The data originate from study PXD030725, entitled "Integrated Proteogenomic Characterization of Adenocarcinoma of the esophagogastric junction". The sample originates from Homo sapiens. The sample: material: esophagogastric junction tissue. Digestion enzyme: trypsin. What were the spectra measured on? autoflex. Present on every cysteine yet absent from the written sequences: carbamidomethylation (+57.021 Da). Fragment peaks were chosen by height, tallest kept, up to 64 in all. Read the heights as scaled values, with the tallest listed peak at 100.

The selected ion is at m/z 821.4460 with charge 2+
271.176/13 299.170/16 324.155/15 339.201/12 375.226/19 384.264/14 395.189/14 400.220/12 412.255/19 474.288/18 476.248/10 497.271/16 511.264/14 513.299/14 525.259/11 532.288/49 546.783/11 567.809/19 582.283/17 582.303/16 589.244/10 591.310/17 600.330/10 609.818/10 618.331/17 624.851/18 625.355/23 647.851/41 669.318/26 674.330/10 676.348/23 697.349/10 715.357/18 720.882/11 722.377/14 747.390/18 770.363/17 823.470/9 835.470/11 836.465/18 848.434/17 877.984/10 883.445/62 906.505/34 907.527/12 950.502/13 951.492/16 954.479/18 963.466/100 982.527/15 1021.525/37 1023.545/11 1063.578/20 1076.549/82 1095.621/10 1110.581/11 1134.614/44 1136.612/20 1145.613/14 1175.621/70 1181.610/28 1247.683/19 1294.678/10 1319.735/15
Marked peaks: [(1134.614, "b11"), (1021.525, "b10"), (906.505, "b9"), (1247.683, "b12"), (497.271, "b5"), (324.155, "y3"), (1145.613, "y11"), (395.189, "y4"), (722.377, "b7"), (835.470, "b8")]
Putative peptide: IAPNTPQLADIIATGF, very high, 99%
Elemental formula: C75H120N18O23; Backbone bonds with an ion: 8 of 15; Source protein: BOS complex subunit NOMO1 (NOMO1, Q15155); Residues: 393-408; Precursor neutral mass: 1640.877 Da; Peptide ends: one end was not made by the enzyme; Order not shown by the fragments: I1-T5, P6-Q7, T14-F16